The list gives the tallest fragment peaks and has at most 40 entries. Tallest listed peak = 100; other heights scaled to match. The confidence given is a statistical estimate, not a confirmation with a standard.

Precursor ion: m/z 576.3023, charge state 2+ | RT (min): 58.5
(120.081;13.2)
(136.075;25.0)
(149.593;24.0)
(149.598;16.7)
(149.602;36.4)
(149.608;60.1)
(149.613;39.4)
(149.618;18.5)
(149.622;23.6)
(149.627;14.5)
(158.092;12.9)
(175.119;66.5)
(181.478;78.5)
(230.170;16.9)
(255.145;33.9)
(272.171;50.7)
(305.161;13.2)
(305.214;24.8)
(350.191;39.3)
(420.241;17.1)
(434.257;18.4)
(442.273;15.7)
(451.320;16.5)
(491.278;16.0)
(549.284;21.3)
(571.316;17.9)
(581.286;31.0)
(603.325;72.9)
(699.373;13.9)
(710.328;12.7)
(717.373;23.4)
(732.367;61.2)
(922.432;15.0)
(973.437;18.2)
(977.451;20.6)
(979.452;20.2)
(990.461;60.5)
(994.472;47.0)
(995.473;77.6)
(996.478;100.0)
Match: [+304.2071]-DEPAYPR [high]
Calculated mass: 1150.5943 Da; Intensity explained: 31%; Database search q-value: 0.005; Measured neutral mass: 1150.590 Da; Order not fixed by the main ion series: P3-A4
Assigned peaks: y1 175.119, y2 272.171, y5 603.325, y6 732.367, b1 420.241, b2 549.284, b4 717.373, y1-NH3 158.092, y2-NH3 255.145, immonium Y 136.075, intact tag 305.214

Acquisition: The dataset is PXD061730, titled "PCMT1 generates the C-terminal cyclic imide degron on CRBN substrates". Species listed for the study: Homo sapiens and Mus musculus. The study tests whether the enzyme PCMT1 forms the C-terminal cyclic imide degron recognised by cereblon (CRBN), and how PCMT1 and CRBN regulate substrates such as GLUL and PPA1. The deposited runs are high-pH fractions of one TMT-multiplexed proteome of hippocampus from wild-type and Crbn knockout mice, with 4 mice per genotype. The sample: run type: fraction series; material: hippocampus; tmt channels: wild type and Crbn knockout mice (4 each); fraction: 4. The peptides come from proteins digested with trypsin. Acquisition: HCD on Orbitrap Eclipse.